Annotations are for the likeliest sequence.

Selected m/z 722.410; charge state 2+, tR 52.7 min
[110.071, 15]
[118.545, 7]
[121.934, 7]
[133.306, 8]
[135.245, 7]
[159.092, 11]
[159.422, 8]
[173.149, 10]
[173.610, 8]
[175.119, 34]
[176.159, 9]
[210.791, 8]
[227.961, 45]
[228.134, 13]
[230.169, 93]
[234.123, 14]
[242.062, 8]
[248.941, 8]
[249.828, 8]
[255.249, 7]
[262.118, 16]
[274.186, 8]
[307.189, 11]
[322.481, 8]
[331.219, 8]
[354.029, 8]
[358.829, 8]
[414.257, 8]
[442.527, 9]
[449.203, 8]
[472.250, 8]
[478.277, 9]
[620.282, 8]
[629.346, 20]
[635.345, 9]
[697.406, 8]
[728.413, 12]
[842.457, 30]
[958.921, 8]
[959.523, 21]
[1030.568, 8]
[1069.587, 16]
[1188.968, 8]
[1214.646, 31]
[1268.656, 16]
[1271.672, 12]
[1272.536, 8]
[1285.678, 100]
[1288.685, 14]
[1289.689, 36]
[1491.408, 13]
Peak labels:
- 175.119: y1 +R
- 959.523: y9
- 1030.568: y10 +A
- 414.257: b2 +[+229.1629]-PS
- 629.346: b5 +AGS
- 728.413: b6 +V
- 842.457: b7 +N
- 1069.587: b9 +LN
- 472.250: y4-17
- 230.169: cleaved tag
Peptide call: [+229.1629]-PSAGSVNLNISR
Reliability: 99%
Molecular formula: C58[13C]4H107N18[15N]O20 | Calculated monoisotopic mass: 1442.8044 Da | Bond coverage: 7 of 11 | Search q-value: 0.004 | Protein match: Chromosomal protein D1 (D1, P22058) | Protein positions: 160-171 | Organism: Drosophila melanogaster | Observed mass: 1442.805 Da | Stretches of unproven order: P1-S2, G4-S5, L8-N9, I10-S11

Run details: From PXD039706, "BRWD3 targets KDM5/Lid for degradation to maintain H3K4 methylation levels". The sample comes from Drosophila melanogaster. Conditions of this sample: material: embryos; time: 18-24 h after egg laying; extract: anti-HA immunoprecipitation; mixed conditions: BRWD3-HA IP and Oregon-R control IP, 3 replicates each. Protein digestion was performed with trypsin. Instrument and fragmentation method: Orbitrap Fusion, HCD.